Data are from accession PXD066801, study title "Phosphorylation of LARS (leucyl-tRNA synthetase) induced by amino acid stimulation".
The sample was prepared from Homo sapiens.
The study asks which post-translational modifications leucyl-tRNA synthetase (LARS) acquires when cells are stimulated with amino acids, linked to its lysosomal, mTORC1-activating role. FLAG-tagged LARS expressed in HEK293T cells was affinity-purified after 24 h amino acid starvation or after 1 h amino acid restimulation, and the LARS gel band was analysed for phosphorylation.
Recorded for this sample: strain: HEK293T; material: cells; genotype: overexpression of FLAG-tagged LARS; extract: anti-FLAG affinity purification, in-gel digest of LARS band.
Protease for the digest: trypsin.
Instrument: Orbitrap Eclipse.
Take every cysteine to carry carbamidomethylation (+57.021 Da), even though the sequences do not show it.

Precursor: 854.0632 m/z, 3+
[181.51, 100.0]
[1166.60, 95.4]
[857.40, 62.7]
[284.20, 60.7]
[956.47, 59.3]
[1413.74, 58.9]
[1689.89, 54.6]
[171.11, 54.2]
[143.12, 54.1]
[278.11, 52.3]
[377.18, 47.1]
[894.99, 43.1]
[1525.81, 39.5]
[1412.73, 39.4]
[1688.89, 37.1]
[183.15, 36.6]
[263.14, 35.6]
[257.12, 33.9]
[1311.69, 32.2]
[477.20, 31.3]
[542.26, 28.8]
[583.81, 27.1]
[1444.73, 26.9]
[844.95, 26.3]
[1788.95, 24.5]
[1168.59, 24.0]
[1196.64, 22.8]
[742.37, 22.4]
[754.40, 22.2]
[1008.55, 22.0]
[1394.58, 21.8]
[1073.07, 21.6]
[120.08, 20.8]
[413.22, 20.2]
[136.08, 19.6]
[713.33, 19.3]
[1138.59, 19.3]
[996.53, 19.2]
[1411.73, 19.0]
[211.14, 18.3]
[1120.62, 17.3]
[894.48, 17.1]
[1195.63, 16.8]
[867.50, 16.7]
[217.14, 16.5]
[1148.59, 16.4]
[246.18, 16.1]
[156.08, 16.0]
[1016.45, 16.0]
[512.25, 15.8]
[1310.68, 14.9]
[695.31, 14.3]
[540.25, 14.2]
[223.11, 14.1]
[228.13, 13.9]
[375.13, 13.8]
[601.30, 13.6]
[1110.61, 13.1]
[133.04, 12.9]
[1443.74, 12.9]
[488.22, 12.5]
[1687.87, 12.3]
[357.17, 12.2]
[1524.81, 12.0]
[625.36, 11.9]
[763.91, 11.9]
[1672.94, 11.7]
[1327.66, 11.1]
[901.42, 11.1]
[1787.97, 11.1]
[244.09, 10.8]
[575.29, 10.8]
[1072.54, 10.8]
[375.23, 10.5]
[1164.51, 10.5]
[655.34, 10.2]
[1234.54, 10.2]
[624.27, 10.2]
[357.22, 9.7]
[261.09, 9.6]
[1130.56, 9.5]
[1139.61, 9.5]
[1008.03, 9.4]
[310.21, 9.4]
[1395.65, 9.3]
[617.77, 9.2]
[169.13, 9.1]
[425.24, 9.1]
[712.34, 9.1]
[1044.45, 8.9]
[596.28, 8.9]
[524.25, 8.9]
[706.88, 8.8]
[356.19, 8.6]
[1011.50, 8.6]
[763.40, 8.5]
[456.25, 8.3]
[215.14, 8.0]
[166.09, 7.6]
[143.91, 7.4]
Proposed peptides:
#1 YNVYPTYDFACPIVDSIEGVTH, probability 99%
Monoisotopic mass: 2559.1628 Da | Error: +1.9 ppm | Measured neutral mass: 2559.168 Da | Peptide ends: one end was not made by the enzyme | Residues whose order the peaks leave open: Y1-N2, P5-Y7, D8-A10, P12-I13
Explained peaks: 120.08 immonium F | 133.04 immonium C(cam) | 136.08 immonium Y | 156.08 y1 | 257.12 y2 | 261.09 b2-NH3 | 278.11 b2 | 356.19 y3 | 377.18 b3 | 413.22 y4 | 425.24 int PIVD | 477.20 int PTYD | 512.25 a4 | 524.25 y5-H2O | 540.25 b4 | 542.26 y5 | 583.81 y11^2+ | 624.27 int PTYDF | 655.34 y6 | 695.31 int PTYDFA | 742.37 y7 | 857.40 y8 | 901.42 b7 | 956.47 y9 | 1148.59 y11-H2O | 1166.60 y11 | 1234.54 b10 | 1394.58 b11